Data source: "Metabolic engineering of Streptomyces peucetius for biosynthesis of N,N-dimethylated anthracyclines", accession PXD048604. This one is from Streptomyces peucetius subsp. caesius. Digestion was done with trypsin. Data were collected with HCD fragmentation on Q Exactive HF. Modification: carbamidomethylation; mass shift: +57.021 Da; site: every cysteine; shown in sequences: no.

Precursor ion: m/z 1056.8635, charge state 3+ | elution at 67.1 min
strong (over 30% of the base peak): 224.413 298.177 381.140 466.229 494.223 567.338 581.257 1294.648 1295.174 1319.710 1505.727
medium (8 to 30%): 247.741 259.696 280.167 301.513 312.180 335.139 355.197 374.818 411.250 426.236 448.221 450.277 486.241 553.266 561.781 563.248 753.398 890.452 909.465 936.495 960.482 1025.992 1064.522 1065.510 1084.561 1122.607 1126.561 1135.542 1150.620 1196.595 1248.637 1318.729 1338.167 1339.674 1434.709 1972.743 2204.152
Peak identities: b4+ 381.14; y5+ 567.34; a5+ 466.23; b6+ 581.26; y26++ 1294.65; y15+ 1505.73; b5+ 494.22; int(PLS) 298.18; int(PLS-H2O) 280.17; y24++ 1196.60; b6-H2O+ 563.25; y11+ 1135.54; y14+ 1434.71; int(GPLS) 355.20; int(PVAAS) 426.24; y10+ 1064.52; y7+ 753.40; y12+ 1248.64; y27++ 1338.17; y9-NH3+ 960.48; y3+ 411.25; y8+ 890.45; y18++ 909.47; y2+ 312.18
Call: EN[-17.0265]GPLSPVAASLMTAQIADALASSHADGVVHR
Est. probability: 0.35
Neutral mass: 3167.569 Da